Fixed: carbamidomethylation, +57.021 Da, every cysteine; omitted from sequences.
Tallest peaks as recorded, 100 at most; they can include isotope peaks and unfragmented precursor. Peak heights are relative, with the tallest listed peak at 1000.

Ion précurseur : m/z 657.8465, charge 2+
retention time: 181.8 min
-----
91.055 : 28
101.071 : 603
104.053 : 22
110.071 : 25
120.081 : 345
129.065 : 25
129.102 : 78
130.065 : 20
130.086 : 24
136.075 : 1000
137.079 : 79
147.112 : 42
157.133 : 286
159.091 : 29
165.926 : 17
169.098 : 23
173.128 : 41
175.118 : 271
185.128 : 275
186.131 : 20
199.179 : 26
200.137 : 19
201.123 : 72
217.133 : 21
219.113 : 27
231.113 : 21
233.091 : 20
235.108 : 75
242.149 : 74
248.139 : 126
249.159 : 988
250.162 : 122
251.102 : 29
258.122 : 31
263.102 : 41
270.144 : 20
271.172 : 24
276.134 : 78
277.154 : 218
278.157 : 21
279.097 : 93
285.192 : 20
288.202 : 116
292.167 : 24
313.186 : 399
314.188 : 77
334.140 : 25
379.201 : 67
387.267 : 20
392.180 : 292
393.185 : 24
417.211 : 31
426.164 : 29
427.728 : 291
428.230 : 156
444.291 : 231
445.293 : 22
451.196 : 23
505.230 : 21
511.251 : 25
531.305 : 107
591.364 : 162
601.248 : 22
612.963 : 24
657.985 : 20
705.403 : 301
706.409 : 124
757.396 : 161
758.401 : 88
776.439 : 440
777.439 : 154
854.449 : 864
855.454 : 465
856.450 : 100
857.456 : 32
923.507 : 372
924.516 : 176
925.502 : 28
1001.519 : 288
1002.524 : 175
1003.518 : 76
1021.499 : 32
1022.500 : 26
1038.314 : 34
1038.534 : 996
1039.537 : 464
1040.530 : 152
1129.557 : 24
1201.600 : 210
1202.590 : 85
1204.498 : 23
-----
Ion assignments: 120.081 is immonium F, 136.075 is immonium Y, 137.079 is immonium Y iso1, 175.118 is y1, 219.113 is int FA, 235.108 is int DF-CO, 249.159 is a2, 250.162 is a2 iso1, 251.102 is int YD-CO, 263.102 is int DF, 271.172 is y2-NH3, 277.154 is b2, 278.157 is b2 iso1, 279.097 is int YD, 288.202 is y2, 334.140 is int DFA, 387.267 is y3, 392.180 is b3, 393.185 is b3 iso1, 426.164 is int YDF, 444.291 is y4, 445.293 is y4 iso1, 591.364 is y5, 705.403 is y6, 706.409 is y6 iso1, 776.439 is y7, 777.439 is y7 iso1, 923.507 is y8, 924.516 is y8 iso1, 1021.499 is y9-NH3, 1022.500 is y9-NH3 iso1, 1038.534 is y9, 1039.537 is y9 iso1, 1201.600 is y10
Call: IYDFANFGVLR - confident
Formula: C63H91N15O16; Calculated monoisotopic mass: 1313.6768 Da; Error: +1.2 ppm; Intensity explained: 56%

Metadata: Sample: Homo sapiens. The method of fragmentation was HCD.